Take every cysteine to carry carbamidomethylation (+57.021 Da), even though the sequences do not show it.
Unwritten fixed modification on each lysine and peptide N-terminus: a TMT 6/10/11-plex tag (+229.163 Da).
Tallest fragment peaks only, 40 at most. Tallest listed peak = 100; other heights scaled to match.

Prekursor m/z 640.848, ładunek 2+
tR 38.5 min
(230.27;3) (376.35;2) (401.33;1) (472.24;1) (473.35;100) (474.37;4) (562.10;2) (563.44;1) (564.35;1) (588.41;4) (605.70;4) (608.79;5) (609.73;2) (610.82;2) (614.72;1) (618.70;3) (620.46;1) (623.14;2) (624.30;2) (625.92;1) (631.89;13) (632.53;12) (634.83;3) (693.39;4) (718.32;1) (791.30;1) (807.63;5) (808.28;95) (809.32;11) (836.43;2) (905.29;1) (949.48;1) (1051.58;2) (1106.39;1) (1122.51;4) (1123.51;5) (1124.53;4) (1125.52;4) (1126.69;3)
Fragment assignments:
- 376.35: y1
- 473.35: y2
- 474.37: y2 isotope
- 588.41: y3
- 631.89: p-H2O^2+
- 693.39: b4
- 808.28: b5
- 809.32: b5 isotope
ID: GNYEDPK
Confidence: 0.99
Runners-up: none in contention
Modified residues: only the fixed ones
Chemical formula: C51[13C]8H91N11[15N]2O18
Calculated mass: 1279.6814 Da
Share of listed intensity explained: 74%
Bonds covered: 3 of 6
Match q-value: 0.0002
Taxon: Mus musculus
Observed mass: 1279.681 Da

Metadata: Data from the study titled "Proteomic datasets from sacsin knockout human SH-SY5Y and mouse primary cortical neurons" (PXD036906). Source species: Mus musculus. Protein cleavage by trypsin. The fragmentation method was CID. Low-resolution MS/MS; allow 0.5 m/z on fragment masses.